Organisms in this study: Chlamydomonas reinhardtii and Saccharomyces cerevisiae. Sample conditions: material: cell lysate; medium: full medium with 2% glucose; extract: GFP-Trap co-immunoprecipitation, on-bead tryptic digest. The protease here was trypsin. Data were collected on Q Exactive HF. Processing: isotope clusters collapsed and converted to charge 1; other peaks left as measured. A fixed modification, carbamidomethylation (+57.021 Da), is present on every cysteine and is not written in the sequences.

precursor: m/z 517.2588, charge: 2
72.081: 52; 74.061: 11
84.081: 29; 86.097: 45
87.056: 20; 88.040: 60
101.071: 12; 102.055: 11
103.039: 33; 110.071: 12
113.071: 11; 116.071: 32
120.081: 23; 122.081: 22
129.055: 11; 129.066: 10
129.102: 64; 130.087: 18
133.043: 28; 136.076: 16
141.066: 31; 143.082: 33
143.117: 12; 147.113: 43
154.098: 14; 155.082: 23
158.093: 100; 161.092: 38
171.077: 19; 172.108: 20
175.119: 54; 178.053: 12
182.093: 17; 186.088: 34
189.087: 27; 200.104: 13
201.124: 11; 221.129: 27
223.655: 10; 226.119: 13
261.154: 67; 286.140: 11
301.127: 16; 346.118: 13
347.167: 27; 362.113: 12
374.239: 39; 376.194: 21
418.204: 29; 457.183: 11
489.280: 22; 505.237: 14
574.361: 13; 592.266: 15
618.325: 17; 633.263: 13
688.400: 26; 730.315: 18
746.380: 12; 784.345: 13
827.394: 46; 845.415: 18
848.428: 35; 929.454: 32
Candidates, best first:
1. NACNSIINK - 99%
PTMs: only the fixed ones; Molecular formula: C41H72N14O15S; Monoisotopic mass: 1032.5022 Da; Precursor error: +0.8 ppm; Matched intensity: 36%; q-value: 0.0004; Protein match: DNA-directed RNA polymerase II subunit RPB11 (RPB11, P38902); Protein positions: 89-97; Order not fixed by the main ion series: N1-A2, S5-I6
Assignments: 158.093: a2 | 261.154: y2 | 129.102: y1-H2O | 86.097: imm(L/I) | 147.113: y1 | 374.239: y3 | 848.428: y7 | 186.088: b2 | 84.081: imm(K-NH3) | 133.043: imm(C(cam)) | 688.400: y6 | 87.056: a1 | 130.087: y1-NH3 | 346.118: b3 | 574.361: y5 | 362.113: internal-CNS